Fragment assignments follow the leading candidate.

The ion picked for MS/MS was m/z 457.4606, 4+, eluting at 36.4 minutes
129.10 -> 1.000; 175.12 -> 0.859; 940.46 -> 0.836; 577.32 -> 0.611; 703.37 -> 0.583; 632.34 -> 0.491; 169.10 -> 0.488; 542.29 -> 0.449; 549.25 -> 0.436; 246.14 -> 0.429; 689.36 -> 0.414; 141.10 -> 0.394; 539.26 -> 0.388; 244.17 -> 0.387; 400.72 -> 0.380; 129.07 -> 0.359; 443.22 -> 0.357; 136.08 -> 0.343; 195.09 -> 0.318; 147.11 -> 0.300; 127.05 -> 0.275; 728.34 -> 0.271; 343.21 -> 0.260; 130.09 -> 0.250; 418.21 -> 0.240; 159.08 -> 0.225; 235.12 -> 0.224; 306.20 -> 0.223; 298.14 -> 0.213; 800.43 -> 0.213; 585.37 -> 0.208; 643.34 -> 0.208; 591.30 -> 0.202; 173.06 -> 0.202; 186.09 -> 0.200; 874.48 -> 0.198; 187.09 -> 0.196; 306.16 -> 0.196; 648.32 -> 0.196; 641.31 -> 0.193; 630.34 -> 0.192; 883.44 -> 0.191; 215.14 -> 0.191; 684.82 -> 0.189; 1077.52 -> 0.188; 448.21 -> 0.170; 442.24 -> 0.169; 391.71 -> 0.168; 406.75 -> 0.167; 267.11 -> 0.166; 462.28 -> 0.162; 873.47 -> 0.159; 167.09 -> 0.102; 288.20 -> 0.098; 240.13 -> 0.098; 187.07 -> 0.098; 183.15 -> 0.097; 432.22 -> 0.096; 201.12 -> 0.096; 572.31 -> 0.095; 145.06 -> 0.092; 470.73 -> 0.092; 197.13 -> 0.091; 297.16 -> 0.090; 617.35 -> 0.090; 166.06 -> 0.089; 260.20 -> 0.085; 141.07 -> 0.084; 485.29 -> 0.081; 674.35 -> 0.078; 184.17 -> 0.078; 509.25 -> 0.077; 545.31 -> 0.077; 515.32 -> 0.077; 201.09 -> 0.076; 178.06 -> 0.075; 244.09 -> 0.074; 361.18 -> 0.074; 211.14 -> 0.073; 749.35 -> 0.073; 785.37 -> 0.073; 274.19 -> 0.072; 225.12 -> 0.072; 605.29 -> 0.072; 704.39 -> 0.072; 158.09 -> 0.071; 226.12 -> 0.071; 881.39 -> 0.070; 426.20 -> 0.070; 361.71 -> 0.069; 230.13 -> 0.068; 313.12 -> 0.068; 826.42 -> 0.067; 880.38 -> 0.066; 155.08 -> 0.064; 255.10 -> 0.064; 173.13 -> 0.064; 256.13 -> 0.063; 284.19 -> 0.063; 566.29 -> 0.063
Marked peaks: b2+ (129.07), a3+ (158.09), y1+ (175.12), b3+ (186.09), int. AGD (244.09), y2+ (306.16), y3-NH3+ (426.20), y3+ (443.22), y8++ (470.73), y9++ (539.26), y4+ (542.29), y11++ (641.31), y12++ (684.82), y5+ (689.36), y13++ (728.34), y6+ (826.42), y7+ (883.44), y8+ (940.46), y9+ (1077.52)
Best candidate: GAGDASSGFHGGHFVHMR
Estimated confidence: 99%
Chemical formula: C78H111N27O23S
Monoisotopic mass: 1825.8067 Da
Precursor error: +3.6 ppm
Matched intensity: 27%
From protein: Heterogeneous nuclear ribonucleoprotein H3 (HNRNPH3, P31942)
Position in protein: 183-200

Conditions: The specimen is from Homo sapiens. Recorded for this sample: material: colon mucosa biopsy; clinical group: rheumatoid arthritis, gastrointestinal healthy; method: label-free LC-MS/MS, Q Exactive Plus, positive DDA. Precursor fragmentation: HCD.